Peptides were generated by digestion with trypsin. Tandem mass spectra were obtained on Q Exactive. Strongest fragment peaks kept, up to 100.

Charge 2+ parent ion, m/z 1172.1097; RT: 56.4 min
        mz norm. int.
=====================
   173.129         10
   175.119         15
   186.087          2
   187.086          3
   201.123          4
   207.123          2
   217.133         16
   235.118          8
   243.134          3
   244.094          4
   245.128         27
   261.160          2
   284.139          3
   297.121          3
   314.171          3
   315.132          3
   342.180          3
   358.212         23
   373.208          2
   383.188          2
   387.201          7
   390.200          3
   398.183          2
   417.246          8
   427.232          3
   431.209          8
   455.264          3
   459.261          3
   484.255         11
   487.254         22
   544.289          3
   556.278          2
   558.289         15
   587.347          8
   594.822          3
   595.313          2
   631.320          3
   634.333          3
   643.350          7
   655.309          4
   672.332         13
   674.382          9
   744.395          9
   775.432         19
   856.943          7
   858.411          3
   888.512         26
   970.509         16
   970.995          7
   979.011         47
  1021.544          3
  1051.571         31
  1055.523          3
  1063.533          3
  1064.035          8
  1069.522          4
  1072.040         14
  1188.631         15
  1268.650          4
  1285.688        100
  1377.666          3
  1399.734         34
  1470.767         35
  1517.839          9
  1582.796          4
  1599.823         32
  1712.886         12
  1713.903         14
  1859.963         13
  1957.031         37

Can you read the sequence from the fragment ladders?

The precursor at m/z 1172.1097, charge 2+, has a neutral mass of 2342.205 Da.

y ladder, read from the C-terminal end, beginning with water plus a proton (19.018):
y1 175.119: +156.101 = R
y3 417.246: +242.127 = maybe E + L/I, or K + N; order not shown
y5 587.347: +170.101 = maybe A + V, or G + L/I; order not shown
y6 674.382: +87.035 = S
y7 775.432: +101.050 = T
y8 888.512: +113.080 = L/I
y9 1051.571: +163.059 = Y
y10 1188.631: +137.060 = H
y11 1285.688: +97.057 = P
y12 1399.734: +114.046 = N
y13 1470.767: +71.033 = A
y14 1599.823: +129.056 = E
y16 1859.963: +260.140 = maybe F + L/I; order not shown
y17 1957.031: +97.068 = P
Final y -> MH+: 386.18 = an unassigned stretch

b ions: N-terminus first, starting mass one proton (1.007):
b2 201.123: +200.116 = maybe L/I + S, or T + V; order not shown
b3 387.201: +186.078 = W
b4 484.255: +97.054 = P
b5 631.320: +147.065 = F
b6 744.395: +113.075 = L/I

These steps get as far as [gap 200.116]WPFLEANPHYLTS[gap 170.101][gap 242.127]R, leaving the gaps open. Mass does not tell L from I, so L stands for either.

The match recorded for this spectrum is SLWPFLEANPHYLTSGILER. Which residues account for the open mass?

SL weighs 200.116, for the gap of 200.116.
GI weighs 170.106, for the gap of 170.101.
LE weighs 242.127, for the gap of 242.127.
Its calculated mass is 2342.206 Da, and the precursor gives 2342.205.

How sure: 0.99
Fragment matches: 173.129 a2 | 175.119 y1 | 186.087 AN internal | 201.123 b2 | 207.123 PH-CO internal | 217.133 PF-CO internal | 235.118 PH internal | 243.134 LE internal | 245.128 PF internal | 261.160 FL internal | 284.139 WP internal | 297.121 EAN-H2O internal | 314.171 LEA internal | 315.132 EAN internal | 358.212 PFL internal | 387.201 b3 | 390.200 FLE internal | 398.183 PHY internal | 417.246 y3 | 431.209 WPF internal | 484.255 b4 | 487.254 PFLE internal | 544.289 LWPF internal | 558.289 PFLEA internal | 587.347 y5 | 594.822 y10++ | 631.320 b5 | 634.333 y11-H2O++ | 643.350 y11++ | 672.332 PFLEAN internal | 674.382 y6 | 744.395 b6 | 775.432 y7 | 856.943 y15++ | 888.512 y8 | 970.509 y17-NH3++ | 979.011 y17++ | 1051.571 y9 | 1063.533 y18-NH3++ | 1072.040 y18++ | 1188.631 y10 | 1268.650 y11-NH3 | 1285.688 y11 | 1399.734 y12 | 1470.767 y13 | 1582.796 y14-NH3 | 1599.823 y14 | 1712.886 y15 | 1713.903 y15 M+1 | 1859.963 y16 | 1957.031 y17